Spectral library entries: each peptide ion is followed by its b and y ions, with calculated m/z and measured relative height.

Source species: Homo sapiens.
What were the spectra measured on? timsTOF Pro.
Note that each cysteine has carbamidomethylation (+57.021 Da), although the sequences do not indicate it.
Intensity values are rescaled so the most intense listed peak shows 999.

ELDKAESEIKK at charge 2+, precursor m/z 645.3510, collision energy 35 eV
243.134|636 (b2)
275.208|412 (y2)
388.292|377 (y3)
486.256|349 (b4)
517.334|168 (y4)
557.293|594 (b5)
604.366|154 (y5)
686.336|259 (b6)
733.409|999 (y6)
773.368|77 (b7)
804.446|517 (y7)
902.410|245 (b8)
932.541|77 (y8)
1015.494|154 (b9)
1047.568|377 (y9)
1143.589|98 (b10)

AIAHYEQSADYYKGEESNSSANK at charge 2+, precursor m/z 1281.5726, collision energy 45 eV
393.224|999 (b4)
506.257|184 (y5)
707.332|230 (y7)
813.389|538 (b7)
900.421|707 (b8)
1022.438|476 (y10)

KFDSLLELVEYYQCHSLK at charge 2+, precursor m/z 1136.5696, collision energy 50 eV
347.229|913 (y3)
391.198|999 (b3)
478.230|259 (b4)
484.288|395 (y4)
591.314|604 (b5)
644.318|604 (y5)
704.398|826 (b6)
772.377|271 (y6)
833.440|333 (b7)
935.440|679 (y7)
946.524|136 (b8)
1045.593|728 (b9)
1098.504|284 (y8)
1174.635|271 (b10)
1227.546|271 (y9)
1439.699|777 (y11)

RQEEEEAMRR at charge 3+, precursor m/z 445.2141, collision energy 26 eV
267.152|532 (y4++)
272.130|458 (b4++)
331.674|999 (y5++)
396.195|430 (y6++)
414.210|336 (b3)
436.691|476 (b7++)
460.716|616 (y7++)
462.261|196 (y3)
525.238|448 (y8++)
533.298|691 (y4)
543.252|896 (b4)
580.262|859 (b9++)
589.267|821 (y9++)
662.340|196 (y5)
672.295|663 (b5)
791.383|681 (y6)
801.337|308 (b6)
872.374|261 (b7)
1003.415|392 (b8)
1049.468|280 (y8)

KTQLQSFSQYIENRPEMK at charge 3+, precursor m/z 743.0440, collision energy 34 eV
278.153|863 (y2)
387.700|500 (y6++)
452.221|885 (y7++)
460.745|443 (b8++)
471.293|272 (b4)
504.249|477 (y4)
508.763|477 (y8++)
524.775|488 (b9++)
590.295|726 (y9++)
599.351|954 (b5)
606.306|659 (b10++)
660.350|659 (y5)
686.383|568 (b6)
697.840|601 (y11++)
727.370|511 (b12++)
774.393|568 (y6)
814.891|568 (y13++)
833.452|352 (b7)
862.442|999 (b14++)
878.920|545 (y14++)
903.435|999 (y7)
920.484|500 (b8)
935.462|386 (y15++)
975.489|738 (b16++)
999.491|601 (y16++)
1016.519|114 (y8)
1041.010|420 (b17++)
1048.542|500 (b9)
1050.015|681 (y17++)
1307.641|340 (y10)

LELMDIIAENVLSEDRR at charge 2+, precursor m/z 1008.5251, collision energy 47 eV
243.134|856 (b2)
331.220|767 (y2)
356.218|999 (b3)
446.247|518 (y3)
575.290|731 (y4)
602.285|606 (b5)
715.370|714 (b6)
828.454|535 (b7)
899.491|178 (b8)
1028.533|500 (b9)
1188.597|714 (y10)
1241.645|446 (b11)
1301.681|803 (y11)

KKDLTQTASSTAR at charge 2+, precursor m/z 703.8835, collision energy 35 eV
257.197|999 (b2)
372.224|194 (b3)
485.308|342 (b4)
521.268|416 (y5)
586.356|305 (b5)
592.305|213 (y6)
693.353|379 (y7)
714.414|92 (b6)
815.462|92 (b7)
821.411|472 (y8)
886.499|102 (b8)
922.459|379 (y9)
1035.543|102 (y10)
1150.570|426 (y11)

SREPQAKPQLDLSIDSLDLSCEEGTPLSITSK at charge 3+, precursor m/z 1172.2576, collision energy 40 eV
373.183|382 (b3)
448.277|357 (y4)
535.309|89 (y5)
598.294|999 (b5)
625.828|187 (b11++)
704.835|406 (y13++)
745.445|779 (y7)
797.426|211 (b7)
839.942|211 (b15++)
883.458|666 (b16++)
903.515|382 (y9)
1032.557|203 (y10)
1177.586|89 (b21++)
1242.108|382 (b22++)
1321.630|81 (y12)
1359.673|81 (y25++)
1408.662|89 (y13)
1490.732|276 (b27++)

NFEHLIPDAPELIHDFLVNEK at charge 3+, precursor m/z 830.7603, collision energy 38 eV
262.119|114 (b2)
276.155|119 (y2)
390.198|228 (y3)
391.161|322 (b3)
483.738|275 (b8++)
489.267|297 (y4)
501.256|630 (y8++)
519.256|122 (b9++)
528.220|907 (b4)
557.798|339 (y9++)
567.783|250 (b10++)
602.351|233 (y5)
614.340|144 (y10++)
632.304|161 (b11++)
641.304|708 (b5)
678.862|111 (y11++)
688.846|144 (b12++)
727.388|142 (y12++)
749.419|169 (y6)
754.388|999 (b6)
762.906|305 (y13++)
813.917|225 (b14++)
820.420|119 (y14++)
851.441|155 (b7)
864.446|228 (y7)
868.946|505 (y15++)
871.431|89 (b15++)
925.488|219 (y16++)
944.965|33 (b16++)
966.468|114 (b8)
982.030|150 (y17++)
1001.505|283 (y8)
1001.507|233 (b17++)
1037.505|100 (b9)
1050.560|239 (y18++)
1051.041|228 (b18++)
1108.063|28 (b19++)
1114.589|144 (y9)
1172.584|111 (b20++)
1227.673|67 (y10)
1263.600|69 (b11)
1376.684|105 (b12)
1489.769|31 (b13)

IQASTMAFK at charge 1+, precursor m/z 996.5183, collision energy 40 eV
294.181|954 (y2)
365.218|696 (y3)
496.259|696 (y4)
597.307|999 (y5)
703.344|166 (b7)
755.376|379 (y7)
850.413|741 (b8)
883.434|424 (y8)